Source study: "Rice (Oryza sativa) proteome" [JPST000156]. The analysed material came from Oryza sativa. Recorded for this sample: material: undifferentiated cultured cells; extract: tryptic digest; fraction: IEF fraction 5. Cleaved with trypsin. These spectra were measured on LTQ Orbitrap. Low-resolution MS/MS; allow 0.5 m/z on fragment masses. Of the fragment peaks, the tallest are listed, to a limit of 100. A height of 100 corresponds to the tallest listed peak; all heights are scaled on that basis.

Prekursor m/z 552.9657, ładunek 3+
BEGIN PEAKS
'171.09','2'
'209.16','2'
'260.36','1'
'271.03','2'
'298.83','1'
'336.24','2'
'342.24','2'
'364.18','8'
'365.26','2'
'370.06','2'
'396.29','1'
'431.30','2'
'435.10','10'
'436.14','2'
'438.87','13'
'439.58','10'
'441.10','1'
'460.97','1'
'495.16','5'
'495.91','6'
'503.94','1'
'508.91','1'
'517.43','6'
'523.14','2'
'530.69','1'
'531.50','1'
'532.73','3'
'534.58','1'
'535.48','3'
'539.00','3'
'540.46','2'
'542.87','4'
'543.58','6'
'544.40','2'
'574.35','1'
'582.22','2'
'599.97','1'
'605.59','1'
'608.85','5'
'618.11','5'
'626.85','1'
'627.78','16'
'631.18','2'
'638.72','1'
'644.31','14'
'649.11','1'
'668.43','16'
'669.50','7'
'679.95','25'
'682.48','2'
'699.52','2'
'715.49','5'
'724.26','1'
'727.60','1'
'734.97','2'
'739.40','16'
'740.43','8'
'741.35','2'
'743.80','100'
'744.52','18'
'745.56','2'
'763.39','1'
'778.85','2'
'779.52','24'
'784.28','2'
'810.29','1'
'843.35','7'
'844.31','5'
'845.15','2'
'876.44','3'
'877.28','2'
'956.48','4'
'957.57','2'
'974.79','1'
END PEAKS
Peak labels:
495.16 → y4+
431.30 → y8++
608.85 → y11++ +ELL
644.31 → y12++ +A
679.95 → y13++ +A
715.49 → y14++ +A
743.80 → y15++ +G
779.52 → y16++ +A
171.09 → b2+ +VA
956.48 → y9-H2O+
957.57 → y9-H2O+ M+1
Match: VAGAAAELLHAASQYGK
Probability correct: 0.99
Mods: none
Formula: C73H117N21O23
Precursor mass error: +7.3 ppm
Explained intensity: 44%
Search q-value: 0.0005
Protein match: Expressed protein (LOC_Os03g11220, Q10Q42)
Position in protein: 63-79
Observed mass: 1655.875 Da
Stretches of unproven order: E7-L9, H10-S13, Q14-K17